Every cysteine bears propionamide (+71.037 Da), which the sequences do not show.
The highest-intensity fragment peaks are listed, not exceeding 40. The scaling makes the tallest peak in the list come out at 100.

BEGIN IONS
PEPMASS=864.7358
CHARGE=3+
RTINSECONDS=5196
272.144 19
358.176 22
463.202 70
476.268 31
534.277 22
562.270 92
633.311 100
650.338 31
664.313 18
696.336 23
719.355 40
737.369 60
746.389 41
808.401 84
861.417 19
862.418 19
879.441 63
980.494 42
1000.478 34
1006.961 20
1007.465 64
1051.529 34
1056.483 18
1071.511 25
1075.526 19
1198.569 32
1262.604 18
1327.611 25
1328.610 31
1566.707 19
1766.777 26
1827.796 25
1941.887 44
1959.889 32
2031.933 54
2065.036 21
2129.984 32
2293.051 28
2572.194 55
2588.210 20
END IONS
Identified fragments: 476.268 = y(4), 650.338 = y(6), 737.369 = y(7), 808.401 = y(8), 1071.511 = y(20) 2+, 633.311 = y(6)-NH3, 719.355 = y(7)-H2O, 1566.707 = b(13)-H2O
Peptide candidates:
1. LCYVALDFEQEMATVASSSSLEK	0.60
Precursor neutral mass: 2591.186 Da

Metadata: In terms of species, the sample is from Homo sapiens. Sample details: material: cerebral cortex; clinical group: chronic traumatic encephalopathy; extract: sarkosyl-insoluble fraction. Proteins were digested with trypsin. Acquisition instrument: timsTOF Pro.